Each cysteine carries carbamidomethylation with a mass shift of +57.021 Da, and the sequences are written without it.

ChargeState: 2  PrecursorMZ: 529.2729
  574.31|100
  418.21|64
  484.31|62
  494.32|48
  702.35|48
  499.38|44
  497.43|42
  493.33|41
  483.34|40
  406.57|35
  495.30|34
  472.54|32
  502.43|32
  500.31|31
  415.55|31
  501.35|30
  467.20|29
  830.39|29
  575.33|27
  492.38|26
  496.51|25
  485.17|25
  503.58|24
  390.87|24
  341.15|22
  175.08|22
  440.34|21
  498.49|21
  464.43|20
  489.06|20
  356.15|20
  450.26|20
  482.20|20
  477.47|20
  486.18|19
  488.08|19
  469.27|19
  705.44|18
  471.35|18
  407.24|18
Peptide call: LNQQGVQDR (99%)
Molecular formula: C42H72N16O16
Theoretical neutral mass: 1056.5312 Da
Explained intensity: 34%
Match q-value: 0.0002
Source protein: ABC transporter (TCDM_03086, V5BPQ0)
Order not shown by the fragments: L1-N2, G5-V6, Q7-D8
Ion assignments:
mz,ion
175.08,y1
418.21,y3
574.31,y5
702.35,y6
830.39,y7
356.15,b3
484.31,b4
467.20,b4-NH3
485.17,b4 M+1
575.33,y5 M+1

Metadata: Species: Trypanosoma cruzi Dm28c. Conditions of this sample: strain: Dm28c; genotype: wild type. The enzyme used for digestion was trypsin. What were the spectra measured on? LTQ Orbitrap XL ETD. The fragment scans are low resolution (about ±0.5 m/z).